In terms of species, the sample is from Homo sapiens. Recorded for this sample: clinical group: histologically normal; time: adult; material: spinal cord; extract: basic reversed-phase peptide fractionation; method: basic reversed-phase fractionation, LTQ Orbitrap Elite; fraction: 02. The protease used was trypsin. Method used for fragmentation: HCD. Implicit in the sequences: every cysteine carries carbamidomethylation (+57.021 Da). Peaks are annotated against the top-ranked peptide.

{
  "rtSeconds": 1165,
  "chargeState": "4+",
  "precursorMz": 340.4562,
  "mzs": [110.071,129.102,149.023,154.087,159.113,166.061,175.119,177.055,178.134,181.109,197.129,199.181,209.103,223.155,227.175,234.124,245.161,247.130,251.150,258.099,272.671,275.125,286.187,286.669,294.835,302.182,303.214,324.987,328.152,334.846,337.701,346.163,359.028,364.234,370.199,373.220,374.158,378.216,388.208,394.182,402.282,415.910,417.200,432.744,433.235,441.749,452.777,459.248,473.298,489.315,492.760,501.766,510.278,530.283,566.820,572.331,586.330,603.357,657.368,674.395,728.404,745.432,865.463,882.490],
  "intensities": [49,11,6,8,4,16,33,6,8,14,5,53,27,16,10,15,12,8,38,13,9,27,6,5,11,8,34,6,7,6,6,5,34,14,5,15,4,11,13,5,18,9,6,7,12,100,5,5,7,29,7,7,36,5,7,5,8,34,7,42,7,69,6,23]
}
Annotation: 175.119 (y1) | 303.214 (y2) | 402.282 (y3) | 489.315 (y4) | 245.161 (y4(2+)) | 603.357 (y5) | 302.182 (y5(2+)) | 674.395 (y6) | 337.701 (y6(2+)) | 745.432 (y7) | 373.220 (y7(2+)) | 882.490 (y8) | 441.749 (y8(2+)) | 294.835 (y8(3+)) | 510.278 (y9(2+)) | 566.820 (y10(2+)) | 378.216 (y10(3+)) | 415.910 (y11(3+)) | 227.175 (b2) | 286.187 (y2-NH3) | 586.330 (y5-NH3) | 657.368 (y6-NH3) | 728.404 (y7-NH3) | 865.463 (y8-NH3) | 432.744 (y8-H2O(2+)) | 433.235 (y8-NH3(2+)) | 501.766 (y9-NH3(2+)) | 199.181 (a2) | 181.109 (int(HA-CO)) | 209.103 (int(HA)) | 223.155 (int(LH-CO)) | 247.130 (int(HH-CO)) | 251.150 (int(LH)) | 275.125 (int(HH)) | 346.163 (int(HHA)) | 364.234 (int(LLH)) | 388.208 (int(LHH)) | 394.182 (int(HAAN)) | 417.200 (int(HHAA)) | 459.248 (int(LHHA)) | 110.071 (imm(H))
Plausible peptides:
  ILLHHAANSVKR [99%]
Modified residues: none; Monoisotopic mass: 1357.7943 Da; Precursor mass error: +1.1 ppm; Source protein: Succinate-semialdehyde dehydrogenase, mitochondrial (ALDH5A1, P51649); Neutral mass: 1357.796 Da